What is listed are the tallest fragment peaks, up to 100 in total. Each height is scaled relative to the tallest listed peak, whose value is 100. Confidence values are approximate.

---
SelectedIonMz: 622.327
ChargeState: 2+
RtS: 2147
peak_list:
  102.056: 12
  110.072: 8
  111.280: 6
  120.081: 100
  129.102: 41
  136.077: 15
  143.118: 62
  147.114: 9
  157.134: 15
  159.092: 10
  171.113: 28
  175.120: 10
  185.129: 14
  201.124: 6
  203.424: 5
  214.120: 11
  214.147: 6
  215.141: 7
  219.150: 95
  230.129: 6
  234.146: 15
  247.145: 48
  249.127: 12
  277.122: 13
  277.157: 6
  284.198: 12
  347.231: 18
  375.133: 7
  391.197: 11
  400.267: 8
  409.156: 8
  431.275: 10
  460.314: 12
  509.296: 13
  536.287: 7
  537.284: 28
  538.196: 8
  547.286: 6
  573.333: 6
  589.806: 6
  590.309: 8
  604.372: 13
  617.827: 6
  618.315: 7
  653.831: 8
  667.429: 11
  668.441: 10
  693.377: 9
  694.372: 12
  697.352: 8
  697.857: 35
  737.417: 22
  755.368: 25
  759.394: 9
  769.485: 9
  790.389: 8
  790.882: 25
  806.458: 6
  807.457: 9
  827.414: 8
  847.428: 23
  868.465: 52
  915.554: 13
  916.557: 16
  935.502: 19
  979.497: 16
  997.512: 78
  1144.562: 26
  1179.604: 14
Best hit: VFEMNYLLSK
Match confidence: 99%
Chemical formula: C58H90N12O16S
Calculated mass: 1242.6318 Da
Explained intensity: 51%
Backbone bonds with an ion: 8 of 9
From protein: Acetoin utilization protein AcuB (SAMN02745219_02864, A0A1M6KF41)
Precursor neutral mass: 1242.639 Da
Cleavage: one end was not made by the enzyme
Order taken from the database: N5-Y6
Labelled peaks: 102.056 Imm-E, 120.081 Imm-F, 129.102 y1-18, 136.077 Imm-Y, 147.114 y1, 201.124 internal LS, 219.150 a2, 234.146 y2, 247.145 b2, 249.127 internal FE-28, 277.122 internal FE, 277.157 internal YL, 347.231 y3, 375.133 internal EMN, 391.197 internal NYL, 409.156 internal MNY, 460.314 y4, 538.196 internal EMNY, 737.417 y6, 868.465 y7, 979.497 y8-18, 997.512 y8, 1144.562 y9

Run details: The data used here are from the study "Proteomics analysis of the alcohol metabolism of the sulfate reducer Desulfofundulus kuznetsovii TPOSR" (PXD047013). Species: Desulfofundulus sp. TPOSR. Recorded for this sample: strain: TPOSR (DSM 110707); genome: GCF_011393055.1; material: cells; treatment: lactate (20 mM) as electron donor; time: mid-exponential phase. The peptides come from proteins digested with trypsin. Mass spectrometer Orbitrap Exploris 480, fragmentation HCD.